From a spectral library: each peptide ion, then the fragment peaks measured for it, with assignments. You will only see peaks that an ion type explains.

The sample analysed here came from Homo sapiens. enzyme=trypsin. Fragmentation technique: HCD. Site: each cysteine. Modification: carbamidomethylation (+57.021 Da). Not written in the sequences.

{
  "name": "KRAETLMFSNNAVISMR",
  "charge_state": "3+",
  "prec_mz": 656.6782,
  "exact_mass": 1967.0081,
  "masses": [120.081,158.093,175.119,215.139,229.093,350.214,393.191,415.730,489.262,506.277,589.807,605.345,651.002,671.419,673.829,676.382,682.340,682.849,699.419,790.424,830.456,949.534,974.472,977.526,991.500,1046.556,1138.569,1178.597],
  "heights": [4099,911,1229,712,665,823,3894,979,708,8998,707,9999,968,1300,975,5546,1158,1317,3012,3752,4741,987,1799,1965,4443,710,1795,663],
  "ann": ["imm(F)","y(1)-NH3","y(1)","int(TL)","int(NN)","b(6)++","y(3)","b(7)++","b(8)++","y(4)","b(10)++","y(5)","parent-NH3+++","a(6)","b(12)-NH3++","y(6)","b(12)++","y(12)-H2O++","b(6)","y(7)","b(7)","a(8)","y(9)-NH3","b(8)","y(9)","b(9)-H2O","y(10)","b(10)"]
}
Probability correct: 0.99

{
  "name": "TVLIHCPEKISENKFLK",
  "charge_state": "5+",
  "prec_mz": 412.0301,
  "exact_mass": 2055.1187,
  "masses": [110.071,120.081,129.102,130.086,133.042,147.112,173.128,201.122,260.196,364.230,407.263,433.241,524.266,543.951,581.648,666.874,746.893,865.474],
  "heights": [2854,4711,5141,1625,1495,2272,9999,1950,1081,804,1030,662,657,3833,688,1034,1182,1603],
  "ann": ["imm(H)","imm(F)","y(1)-H2O","y(1)-NH3","imm(C(cam))","y(1)","a(2)","b(2)","y(2)","int(LIH)","y(3)","y(7)++","int(LIHC)","y(13)+++","y(14)+++","y(11)++","y(12)++","y(7)"]
}
Probability correct: 0.99

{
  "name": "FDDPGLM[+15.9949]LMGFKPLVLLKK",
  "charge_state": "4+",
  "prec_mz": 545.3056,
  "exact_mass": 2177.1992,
  "masses": [104.053,120.081,129.102,130.086,147.112,155.081,183.148,211.144,235.107,242.185,263.102,268.165,270.106,275.207,276.168,310.212,378.128,388.291,405.793,415.196,423.296,501.374,532.203,536.379,571.885,600.442,601.032,601.364,637.405,645.285,693.948,767.467,792.320,810.578,852.510,905.401],
  "heights": [806,9999,9696,801,1445,466,556,630,1636,804,1745,516,494,1191,473,697,1468,714,881,546,632,988,1936,616,2298,590,1242,2057,2524,4189,2536,797,2024,4277,632,634],
  "ann": ["imm(M)","imm(F)","y(1)-H2O","y(1)-NH3","y(1)","int(PG)","int(PL-CO)","int(PL)","a(2)","int(LK)","b(2)","int(PGL)","int(DPG)","y(2)","int(FK)","int(PLV)","b(3)","y(3)","y(7)++","int(PGLM[+15.9949])","int(PLVL)","y(4)","b(5)","int(PLVLL)","y(10)++","y(5)","y(16)+++","y(16)+++ 13C","y(11)++","b(6)","y(12)++","y(13)++","b(7)","y(7)","y(15)++","b(8)"]
}
Probability correct: 0.99